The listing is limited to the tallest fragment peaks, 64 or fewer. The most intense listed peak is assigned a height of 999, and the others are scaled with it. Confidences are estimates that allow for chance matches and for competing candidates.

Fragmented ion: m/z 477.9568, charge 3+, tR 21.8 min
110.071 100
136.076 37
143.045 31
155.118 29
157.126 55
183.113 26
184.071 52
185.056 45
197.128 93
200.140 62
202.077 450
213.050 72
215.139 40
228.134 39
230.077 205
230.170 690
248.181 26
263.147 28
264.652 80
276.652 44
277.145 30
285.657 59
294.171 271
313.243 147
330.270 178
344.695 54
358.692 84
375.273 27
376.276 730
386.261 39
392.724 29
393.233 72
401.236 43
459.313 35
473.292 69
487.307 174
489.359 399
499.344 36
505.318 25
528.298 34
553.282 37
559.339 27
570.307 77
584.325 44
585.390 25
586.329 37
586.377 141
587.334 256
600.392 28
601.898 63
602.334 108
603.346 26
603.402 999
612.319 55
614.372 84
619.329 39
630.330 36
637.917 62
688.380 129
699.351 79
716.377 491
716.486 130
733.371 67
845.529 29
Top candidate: NDK[+229.1629]EINLK[+229.1629]
P(correct): 0.99
Competing matches: none in contention
Mods: a TMT 6/10/11-plex tag on K3 and a TMT 6/10/11-plex tag on K8
Chemical formula: C57[13C]8H112N14[15N]2O19
Monoisotopic mass: 1430.8499 Da
Precursor mass error: -0.9 ppm
Explained intensity: 71%
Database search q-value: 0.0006
Identified fragments:
376.276,y1 +K[+229.1629]
489.359,y2 +L
603.402,y3 +N
716.486,y4 +I
845.529,y5 +E
601.898,y6++ +K[+229.1629]
230.077,b2 +ND
587.334,b3 +K[+229.1629]
294.171,b3++
716.377,b4 +E
358.692,b4++
585.390,y3-H2O
586.377,y3-NH3
213.050,b2-NH3
570.307,b3-NH3
285.657,b3-NH3++
699.351,b4-NH3
559.339,a3
688.380,a4
200.140,internal-IN-CO
228.134,internal-IN
459.313,internal-K[+229.1629]E-CO
473.292,internal-DK[+229.1629]
487.307,internal-K[+229.1629]E
584.325,internal-DK[+229.1629]E-H2O
600.392,internal-K[+229.1629]EI
602.334,internal-DK[+229.1629]E
230.170,tag ion

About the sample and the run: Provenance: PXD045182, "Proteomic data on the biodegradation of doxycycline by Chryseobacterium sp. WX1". The sample analysed here came from Chryseobacterium sp. P567. Conditions of this sample: strain: WX1; material: cells; time: 24 h; medium: doxycycline degradation medium. Proteins were digested with trypsin. Which instrument and fragmentation? Orbitrap Exploris 480 and HCD.